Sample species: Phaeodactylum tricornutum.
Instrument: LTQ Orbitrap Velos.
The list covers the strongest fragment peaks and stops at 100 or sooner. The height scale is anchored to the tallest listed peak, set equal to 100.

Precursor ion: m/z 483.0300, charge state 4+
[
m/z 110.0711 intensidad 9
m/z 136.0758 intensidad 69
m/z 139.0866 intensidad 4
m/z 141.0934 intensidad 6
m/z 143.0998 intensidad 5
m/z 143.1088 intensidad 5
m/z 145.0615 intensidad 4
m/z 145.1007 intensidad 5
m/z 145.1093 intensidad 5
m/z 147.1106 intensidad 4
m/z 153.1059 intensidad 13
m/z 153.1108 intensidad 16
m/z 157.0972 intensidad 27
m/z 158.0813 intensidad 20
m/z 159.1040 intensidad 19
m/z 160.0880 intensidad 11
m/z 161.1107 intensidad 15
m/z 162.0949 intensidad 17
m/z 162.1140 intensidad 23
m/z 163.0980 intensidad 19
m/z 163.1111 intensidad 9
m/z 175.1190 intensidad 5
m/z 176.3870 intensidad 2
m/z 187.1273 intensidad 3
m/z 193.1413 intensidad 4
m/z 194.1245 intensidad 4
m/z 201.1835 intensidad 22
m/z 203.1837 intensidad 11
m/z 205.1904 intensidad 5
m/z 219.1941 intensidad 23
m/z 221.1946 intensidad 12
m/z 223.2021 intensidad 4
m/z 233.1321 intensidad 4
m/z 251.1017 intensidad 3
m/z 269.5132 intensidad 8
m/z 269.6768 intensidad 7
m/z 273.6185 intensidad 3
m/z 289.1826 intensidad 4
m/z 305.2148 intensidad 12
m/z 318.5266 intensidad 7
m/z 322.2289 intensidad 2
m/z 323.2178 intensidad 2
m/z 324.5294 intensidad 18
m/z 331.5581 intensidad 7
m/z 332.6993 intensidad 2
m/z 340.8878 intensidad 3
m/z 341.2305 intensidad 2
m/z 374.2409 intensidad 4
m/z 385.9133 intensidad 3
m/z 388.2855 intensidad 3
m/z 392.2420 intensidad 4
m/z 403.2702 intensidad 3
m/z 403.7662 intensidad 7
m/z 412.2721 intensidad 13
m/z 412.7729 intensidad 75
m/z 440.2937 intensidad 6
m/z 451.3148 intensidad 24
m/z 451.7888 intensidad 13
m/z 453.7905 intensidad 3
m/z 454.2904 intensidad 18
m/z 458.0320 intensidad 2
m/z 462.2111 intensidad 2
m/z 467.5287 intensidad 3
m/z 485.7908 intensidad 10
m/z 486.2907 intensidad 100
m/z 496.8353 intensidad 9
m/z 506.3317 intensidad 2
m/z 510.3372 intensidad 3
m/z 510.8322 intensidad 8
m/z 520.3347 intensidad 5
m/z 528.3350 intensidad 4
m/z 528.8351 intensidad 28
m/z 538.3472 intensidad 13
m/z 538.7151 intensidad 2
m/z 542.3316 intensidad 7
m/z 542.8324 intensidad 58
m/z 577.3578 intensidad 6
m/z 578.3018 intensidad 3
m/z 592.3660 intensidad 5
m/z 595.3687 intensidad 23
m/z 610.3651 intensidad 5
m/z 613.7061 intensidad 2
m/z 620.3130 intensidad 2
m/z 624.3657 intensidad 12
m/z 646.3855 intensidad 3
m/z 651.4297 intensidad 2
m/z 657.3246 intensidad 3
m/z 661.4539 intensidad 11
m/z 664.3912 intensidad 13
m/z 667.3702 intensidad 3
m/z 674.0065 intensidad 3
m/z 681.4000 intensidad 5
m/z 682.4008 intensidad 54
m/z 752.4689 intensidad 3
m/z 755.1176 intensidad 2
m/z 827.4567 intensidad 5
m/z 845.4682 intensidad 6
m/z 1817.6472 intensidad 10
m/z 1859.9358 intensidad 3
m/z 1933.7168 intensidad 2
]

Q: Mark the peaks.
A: 136.0758 -> immonium Y | 145.0615 -> internal-SG | 251.1017 -> internal-YS | 269.6768 -> y2^2 | 289.1826 -> y3-18^2 | 305.2148 -> cleaved tag | 332.6993 -> y4-18^2 | 392.2420 -> b1 | 403.7662 -> b2-18^2 | 412.7729 -> b2^2 | 451.3148 -> y1 | 486.2907 -> b3^2 | 520.3347 -> y2-18 | 538.3472 -> y2 | 542.8324 -> b4^2 | 577.3578 -> y3-18 | 595.3687 -> y3 | 624.3657 -> b5^2 | 664.3912 -> y4-18 | 682.4008 -> y4 | 827.4567 -> y5-18 | 845.4682 -> y5

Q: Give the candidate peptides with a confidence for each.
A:
#1 [iTRAQ8plex]-SK[iTRAQ8plex]M[Oxidation]LYSGSK[iTRAQ8plex], 90%